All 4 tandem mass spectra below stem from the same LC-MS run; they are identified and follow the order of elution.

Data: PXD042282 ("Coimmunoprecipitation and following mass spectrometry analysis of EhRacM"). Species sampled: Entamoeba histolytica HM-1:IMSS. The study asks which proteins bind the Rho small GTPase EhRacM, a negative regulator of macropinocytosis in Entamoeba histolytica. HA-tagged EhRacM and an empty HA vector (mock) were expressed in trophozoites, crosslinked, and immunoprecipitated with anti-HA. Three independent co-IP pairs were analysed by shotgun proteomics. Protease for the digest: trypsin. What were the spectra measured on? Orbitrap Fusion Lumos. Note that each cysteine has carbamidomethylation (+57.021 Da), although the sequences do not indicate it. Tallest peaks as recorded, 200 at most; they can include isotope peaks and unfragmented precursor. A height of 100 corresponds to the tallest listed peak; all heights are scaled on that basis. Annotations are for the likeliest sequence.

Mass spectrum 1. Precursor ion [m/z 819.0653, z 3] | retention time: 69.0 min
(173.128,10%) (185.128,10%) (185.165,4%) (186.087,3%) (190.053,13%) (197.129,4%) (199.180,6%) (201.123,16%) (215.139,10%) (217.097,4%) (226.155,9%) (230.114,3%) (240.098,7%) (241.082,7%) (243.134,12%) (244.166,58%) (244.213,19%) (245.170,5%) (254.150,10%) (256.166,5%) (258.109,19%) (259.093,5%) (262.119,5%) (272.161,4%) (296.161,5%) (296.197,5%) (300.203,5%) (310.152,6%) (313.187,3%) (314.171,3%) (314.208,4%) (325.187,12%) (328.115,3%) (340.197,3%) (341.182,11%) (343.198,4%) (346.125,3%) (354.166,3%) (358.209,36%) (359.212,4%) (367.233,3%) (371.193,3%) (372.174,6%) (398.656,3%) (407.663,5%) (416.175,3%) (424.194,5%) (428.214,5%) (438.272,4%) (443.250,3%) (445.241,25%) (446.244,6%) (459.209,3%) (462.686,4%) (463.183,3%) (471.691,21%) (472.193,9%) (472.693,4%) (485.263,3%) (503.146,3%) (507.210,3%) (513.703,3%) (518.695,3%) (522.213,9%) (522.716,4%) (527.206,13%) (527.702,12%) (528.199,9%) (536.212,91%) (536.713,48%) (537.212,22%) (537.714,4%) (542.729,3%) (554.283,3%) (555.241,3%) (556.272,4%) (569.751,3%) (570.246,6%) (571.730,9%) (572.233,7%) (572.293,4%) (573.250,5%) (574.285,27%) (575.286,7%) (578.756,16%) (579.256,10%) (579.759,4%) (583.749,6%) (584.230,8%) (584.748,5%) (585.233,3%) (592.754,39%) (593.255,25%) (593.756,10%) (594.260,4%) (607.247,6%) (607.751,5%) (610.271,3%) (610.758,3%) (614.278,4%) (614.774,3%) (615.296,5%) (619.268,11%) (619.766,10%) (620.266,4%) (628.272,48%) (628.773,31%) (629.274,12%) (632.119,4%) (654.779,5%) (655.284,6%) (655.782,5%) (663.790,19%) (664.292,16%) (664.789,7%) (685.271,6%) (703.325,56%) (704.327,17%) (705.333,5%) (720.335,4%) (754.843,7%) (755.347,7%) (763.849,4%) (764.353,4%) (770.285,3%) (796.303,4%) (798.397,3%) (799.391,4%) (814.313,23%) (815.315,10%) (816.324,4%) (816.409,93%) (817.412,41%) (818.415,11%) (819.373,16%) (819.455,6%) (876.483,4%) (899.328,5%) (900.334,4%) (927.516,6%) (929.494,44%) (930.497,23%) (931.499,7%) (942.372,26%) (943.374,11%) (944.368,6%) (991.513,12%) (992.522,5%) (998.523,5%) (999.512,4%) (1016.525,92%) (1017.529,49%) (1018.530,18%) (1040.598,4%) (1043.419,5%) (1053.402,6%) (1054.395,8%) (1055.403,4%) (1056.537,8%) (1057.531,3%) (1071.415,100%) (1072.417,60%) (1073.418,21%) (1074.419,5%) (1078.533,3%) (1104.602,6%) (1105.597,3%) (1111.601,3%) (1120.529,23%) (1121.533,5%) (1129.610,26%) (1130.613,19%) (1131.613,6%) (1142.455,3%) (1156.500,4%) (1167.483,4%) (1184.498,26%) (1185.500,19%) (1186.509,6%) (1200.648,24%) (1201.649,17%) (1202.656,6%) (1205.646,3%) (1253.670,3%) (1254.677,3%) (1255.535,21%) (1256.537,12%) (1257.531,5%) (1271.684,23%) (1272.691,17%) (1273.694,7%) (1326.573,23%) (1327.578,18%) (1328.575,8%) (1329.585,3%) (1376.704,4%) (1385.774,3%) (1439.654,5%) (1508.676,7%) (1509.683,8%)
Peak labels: 244.166 (y2+ +PK); 358.209 (y3+ +N); 445.241 (y4+ +S); 574.285 (y5+ +E); 703.325 (y6+ +E); 816.409 (y7+ +I); 929.494 (y8+ +I); 1016.525 (y9+ +S); 1129.610 (y10+ +L); 1200.648 (y11+ +A); 1271.684 (y12+ +A); 310.152 (b3+ +TAH); 424.194 (b4+ +N); 584.230 (b5+ +C); 685.271 (b6+ +T); 814.313 (b7+ +E); 407.663 (b7++); 942.372 (b8+ +Q); 471.691 (b8++); 1071.415 (b9+ +E); 536.212 (b9++); 1184.498 (b10+ +I); 592.754 (b10++); 1255.535 (b11+ +A); 628.272 (b11++); 1326.573 (b12+ +A); 663.790 (b12++); 1439.654 (b13+ +L); 720.335 (b13++); 763.849 (b14++ +S); 226.155 (y2-H2O+); 340.197 (y3-H2O+); 341.182 (y3-NH3+); 428.214 (y4-NH3+); 556.272 (y5-H2O+); 798.397 (y7-H2O+); 998.523 (y9-H2O+); 1111.601 (y10-H2O+); 1253.670 (y12-H2O+); 796.303 (b7-H2O+); 398.656 (b7-H2O++); 462.686 (b8-H2O++); 1053.402 (b9-H2O+); 1054.395 (b9-NH3+); 527.206 (b9-H2O++); 1167.483 (b10-NH3+); 583.749 (b10-H2O++); 619.268 (b11-H2O++); 1508.676 (b14-H2O+); 754.843 (b14-H2O++); 1043.419 (a9+); 1156.500 (a10+); 173.128 (int LS-CO); 185.128 (int IA); 201.123 (int LS); 215.139 (int EI-CO); 230.114 (int EQ-CO); 240.098 (int EQ-H2O); 241.082 (int EE-H2O); 243.134 (int EI); 254.150 (int ALS-H2O); 256.166 (int IAA); 258.109 (int EQ); 259.093 (int EE); 272.161 (int ALS); 296.161 (int EIA-H2O); 296.197 (int LSI-H2O); 314.171 (int EIA); 314.208 (int LSI); 328.115 (int EES-H2O); 343.198 (int AALS); 346.125 (int EES); 354.166 (int IEE-H2O); 371.193 (int QEI); 372.174 (int IEE); 443.250 (int SIIE); 459.209 (int IEES); 485.263 (int IIEE); 245.170 (y2+ isotope); 359.212 (y3+ isotope); 446.244 (y4+ isotope); 472.193 (b8++ isotope); 472.693 (b8++ 2nd isotope); 536.713 (b9++ isotope); 537.212 (b9++ 2nd isotope); 537.714 (b9++ 3rd isotope); 575.286 (y5+ isotope); 585.233 (b5+ isotope); 593.255 (b10++ isotope); 593.756 (b10++ 2nd isotope); 594.260 (b10++ 3rd isotope); 619.766 (b11-H2O++ isotope); 620.266 (b11-H2O++ 2nd isotope); 628.773 (b11++ isotope); 629.274 (b11++ 2nd isotope); 664.292 (b12++ isotope); 664.789 (b12++ 2nd isotope); 704.327 (y6+ isotope); 705.333 (y6+ 2nd isotope); 755.347 (b14-H2O++ isotope); 764.353 (b14++ isotope); 815.315 (b7+ isotope); 816.324 (b7+ 2nd isotope); 817.412 (y7+ isotope); 818.415 (y7+ 2nd isotope); 930.497 (y8+ isotope); 931.499 (y8+ 2nd isotope); 943.374 (b8+ isotope); 1017.529 (y9+ isotope); 1018.530 (y9+ 2nd isotope); 1055.403 (b9-NH3+ isotope); 1072.417 (b9+ isotope); 1073.418 (b9+ 2nd isotope); 1074.419 (b9+ 3rd isotope); 1130.613 (y10+ isotope); 1131.613 (y10+ 2nd isotope); 1185.500 (b10+ isotope); 1186.509 (b10+ 2nd isotope); 1201.649 (y11+ isotope); 1202.656 (y11+ 2nd isotope); 1254.677 (y12-H2O+ isotope); 1256.537 (b11+ isotope); 1257.531 (b11+ 2nd isotope); 1272.691 (y12+ isotope); 1273.694 (y12+ 2nd isotope); 1327.578 (b12+ isotope); 1328.575 (b12+ 2nd isotope); 1329.585 (b12+ 3rd isotope); 1509.683 (b14-H2O+ isotope)
Top hit: TAHNCTEQEIAALSIIEESNPK (confidence 99%)
PTMs: only the fixed ones
Molecular formula: C102H167N29O39S
Calculated monoisotopic mass: 2454.1697 Da
Mass error: +1.8 ppm
Protein: Alpha-1,4 glucan phosphorylase (EHI_096830, C4LWJ2)
Precursor neutral mass: 2454.174 Da

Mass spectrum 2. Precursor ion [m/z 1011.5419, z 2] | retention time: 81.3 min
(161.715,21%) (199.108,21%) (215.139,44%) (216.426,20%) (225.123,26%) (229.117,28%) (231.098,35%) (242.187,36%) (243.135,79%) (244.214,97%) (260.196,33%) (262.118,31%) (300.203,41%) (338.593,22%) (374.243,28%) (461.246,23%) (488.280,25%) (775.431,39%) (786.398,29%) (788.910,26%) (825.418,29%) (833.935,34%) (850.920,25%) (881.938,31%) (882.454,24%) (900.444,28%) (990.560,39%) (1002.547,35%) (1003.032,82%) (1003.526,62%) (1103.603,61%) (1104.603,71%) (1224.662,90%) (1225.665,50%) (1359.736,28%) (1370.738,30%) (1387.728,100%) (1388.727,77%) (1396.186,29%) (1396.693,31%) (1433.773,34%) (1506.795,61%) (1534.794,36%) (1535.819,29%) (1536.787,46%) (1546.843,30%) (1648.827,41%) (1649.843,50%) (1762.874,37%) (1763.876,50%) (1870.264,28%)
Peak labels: 260.196 (y2+ +IK); 374.243 (y3+ +N); 488.280 (y4+ +N); 833.935 (y13++); 243.135 (b2+ +EL); 1224.662 (b10+); 1387.728 (b11+ +Y); 1534.794 (b12+ +F); 1648.827 (b13+ +N); 1762.874 (b14+ +N); 881.938 (b14++); 242.187 (y2-H2O+); 1649.843 (y13-NH3+); 825.418 (y13-NH3++); 225.123 (b2-H2O+); 215.139 (a2+); 1359.736 (a11+); 1506.795 (a12+); 1002.547 (precursor-H2O++); 1003.032 (precursor-NH3++); 262.118 (int FN); 1003.526 (precursor-NH3++ isotope); 1225.665 (b10+ isotope); 1388.727 (b11+ isotope); 1763.876 (b14+ isotope)
Top hit: ELIPRPLFEEYFNNIK (confidence 90%)
PTMs: none
Molecular formula: C96H144N22O26
Calculated monoisotopic mass: 2021.0622 Da
Mass error: +3.5 ppm
Protein: Sulfotransferase (EHI_140740, C4M3P6)
Precursor neutral mass: 2021.069 Da

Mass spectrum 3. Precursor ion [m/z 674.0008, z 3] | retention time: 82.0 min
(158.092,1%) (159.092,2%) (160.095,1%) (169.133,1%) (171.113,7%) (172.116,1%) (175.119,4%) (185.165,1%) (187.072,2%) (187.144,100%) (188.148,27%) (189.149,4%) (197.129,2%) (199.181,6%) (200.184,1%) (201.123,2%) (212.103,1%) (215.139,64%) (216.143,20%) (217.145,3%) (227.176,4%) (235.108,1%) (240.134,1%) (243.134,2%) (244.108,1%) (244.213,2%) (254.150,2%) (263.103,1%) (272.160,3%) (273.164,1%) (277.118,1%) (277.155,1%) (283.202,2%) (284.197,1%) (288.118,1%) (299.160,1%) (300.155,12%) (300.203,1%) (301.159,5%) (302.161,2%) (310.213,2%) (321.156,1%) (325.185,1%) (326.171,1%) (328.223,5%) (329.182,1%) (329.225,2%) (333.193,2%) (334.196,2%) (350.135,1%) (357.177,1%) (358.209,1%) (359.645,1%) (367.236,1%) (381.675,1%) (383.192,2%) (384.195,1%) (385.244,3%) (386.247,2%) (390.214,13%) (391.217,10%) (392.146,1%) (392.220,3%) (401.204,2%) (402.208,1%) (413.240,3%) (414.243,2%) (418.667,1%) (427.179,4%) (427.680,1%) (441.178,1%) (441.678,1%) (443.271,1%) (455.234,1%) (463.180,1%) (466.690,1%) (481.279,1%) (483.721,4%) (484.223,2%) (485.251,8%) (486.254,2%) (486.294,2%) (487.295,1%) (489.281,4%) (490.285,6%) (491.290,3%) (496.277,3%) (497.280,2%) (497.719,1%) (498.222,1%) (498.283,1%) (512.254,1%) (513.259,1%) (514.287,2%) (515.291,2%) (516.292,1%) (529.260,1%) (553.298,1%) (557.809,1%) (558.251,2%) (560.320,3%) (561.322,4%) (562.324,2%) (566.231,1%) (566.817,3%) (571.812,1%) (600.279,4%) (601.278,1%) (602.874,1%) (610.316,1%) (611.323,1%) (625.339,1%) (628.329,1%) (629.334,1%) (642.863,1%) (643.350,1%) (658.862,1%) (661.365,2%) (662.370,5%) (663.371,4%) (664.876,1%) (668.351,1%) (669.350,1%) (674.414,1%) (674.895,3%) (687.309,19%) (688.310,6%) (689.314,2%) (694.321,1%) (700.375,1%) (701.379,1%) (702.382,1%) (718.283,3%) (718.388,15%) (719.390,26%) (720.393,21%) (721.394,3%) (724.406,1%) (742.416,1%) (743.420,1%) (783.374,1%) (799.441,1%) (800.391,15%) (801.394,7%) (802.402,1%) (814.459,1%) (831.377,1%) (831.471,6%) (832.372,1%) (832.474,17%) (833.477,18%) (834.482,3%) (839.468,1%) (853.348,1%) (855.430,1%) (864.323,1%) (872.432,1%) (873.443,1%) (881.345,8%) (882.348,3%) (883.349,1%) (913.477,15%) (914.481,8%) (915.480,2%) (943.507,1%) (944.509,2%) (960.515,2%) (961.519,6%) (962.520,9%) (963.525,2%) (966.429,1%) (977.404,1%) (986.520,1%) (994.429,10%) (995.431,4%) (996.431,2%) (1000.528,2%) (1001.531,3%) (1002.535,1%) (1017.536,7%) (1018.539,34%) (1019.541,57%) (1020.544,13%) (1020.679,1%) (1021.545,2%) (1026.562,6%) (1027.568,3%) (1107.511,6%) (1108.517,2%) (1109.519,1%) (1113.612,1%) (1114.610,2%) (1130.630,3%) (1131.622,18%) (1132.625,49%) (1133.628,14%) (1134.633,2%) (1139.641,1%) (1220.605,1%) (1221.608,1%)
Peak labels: 175.119 (y1+ +R); 485.251 (y3+ +FY); 600.279 (y4+ +D); 687.309 (y5+ +S); 800.391 (y6+ +L); 913.477 (y7+ +L); 1026.562 (y8+ +I); 1139.641 (y9+ +L); 558.251 (b5+); 718.283 (b6+ +C); 359.645 (b6++); 881.345 (b7+ +Y); 441.178 (b7++); 994.429 (b8+ +L); 497.719 (b8++); 1107.511 (b9+ +I); 1220.605 (b10+ +L); 158.092 (y1-NH3+); 321.156 (y2-NH3+); 783.374 (y6-NH3+); 561.322 (y9-H2O++); 643.350 (y10-NH3++); 864.323 (b7-NH3+); 977.404 (b8-NH3+); 853.348 (a7+); 966.429 (a8+); 441.678 (b7++ isotope); 486.254 (y3+ isotope); 498.222 (b8++ isotope); 601.278 (y4+ isotope); 688.310 (y5+ isotope); 689.314 (y5+ 2nd isotope); 801.394 (y6+ isotope); 802.402 (y6+ 2nd isotope); 882.348 (b7+ isotope); 883.349 (b7+ 2nd isotope); 914.481 (y7+ isotope); 915.480 (y7+ 2nd isotope); 995.431 (b8+ isotope); 996.431 (b8+ 2nd isotope); 1027.568 (y8+ isotope); 1108.517 (b9+ isotope); 1109.519 (b9+ 2nd isotope); 1221.608 (b10+ isotope)
Top hit: GNEKECYLILLSDFYR (confidence 98%)
PTMs: only the fixed ones
Molecular formula: C91H138N22O28S
Calculated monoisotopic mass: 2018.9772 Da
Mass error: +1.7 ppm
Protein: Cleavage and polyadenylation specificity factor subunit, putative (EHI_106110, C4M386)
Precursor neutral mass: 2018.981 Da
Likely also present: TLLGELGTAVGWK, charge 2, m/z 672.88; its peaks: 215.139 (b2+); 328.223 (b3+); 333.193 (y2+); 385.244 (b4+); 390.214 (y3+); 489.281 (y4+); 514.287 (b5+); 560.320 (y5+); 661.365 (y6+); 718.388 (y7+); 831.471 (y8+); 960.515 (y9+); 1017.536 (y10+)

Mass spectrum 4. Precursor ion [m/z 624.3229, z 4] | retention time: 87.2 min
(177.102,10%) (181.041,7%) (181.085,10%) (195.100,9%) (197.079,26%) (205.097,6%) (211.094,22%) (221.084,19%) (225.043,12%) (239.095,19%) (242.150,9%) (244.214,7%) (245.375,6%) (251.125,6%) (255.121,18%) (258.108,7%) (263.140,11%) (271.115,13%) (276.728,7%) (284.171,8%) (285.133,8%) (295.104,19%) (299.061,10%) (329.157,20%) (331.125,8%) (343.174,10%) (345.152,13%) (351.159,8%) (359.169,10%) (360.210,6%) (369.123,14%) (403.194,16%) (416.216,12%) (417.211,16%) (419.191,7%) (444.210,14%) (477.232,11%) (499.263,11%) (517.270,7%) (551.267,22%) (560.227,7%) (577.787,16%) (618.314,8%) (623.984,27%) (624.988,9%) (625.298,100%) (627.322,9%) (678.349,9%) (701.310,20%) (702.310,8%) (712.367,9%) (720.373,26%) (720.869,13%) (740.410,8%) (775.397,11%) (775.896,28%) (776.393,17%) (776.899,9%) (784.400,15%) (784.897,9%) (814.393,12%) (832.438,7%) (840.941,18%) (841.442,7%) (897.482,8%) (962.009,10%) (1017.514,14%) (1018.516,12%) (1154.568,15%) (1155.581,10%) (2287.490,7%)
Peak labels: 284.171 (y2+ +HK); 499.263 (y4+ +SQ); 627.322 (y5+ +Q); 740.410 (y6+ +L); 1017.514 (y8+ +NY); 1154.568 (y9+ +H); 577.787 (y9++); 720.373 (y12++ +TAI); 784.400 (y13++ +Q); 840.941 (y14++ +L); 897.482 (y15++ +L); 962.009 (y16++ +E); 331.125 (b4+); 444.210 (b5+ +I); 701.310 (b7+ +QE); 814.393 (b8+ +L); 775.397 (y13-H2O++); 775.896 (y13-NH3++); 832.438 (y14-NH3++); 416.216 (a5+); 702.310 (b7+ isotope); 720.869 (y12++ isotope); 776.393 (y13-NH3++ isotope); 776.899 (y13-NH3++ 2nd isotope); 784.897 (y13++ isotope); 841.442 (y14++ isotope); 1018.516 (y8+ isotope); 1155.581 (y9+ isotope)
Top hit: TGDGIQELLQTAIHNYLQSQHK (confidence 99%)
PTMs: none
Molecular formula: C108H172N32O36
Calculated monoisotopic mass: 2493.2612 Da
Mass error: +0.5 ppm
Protein: Ras family protein (EHI_119300, B1N3R6)
Precursor neutral mass: 2493.262 Da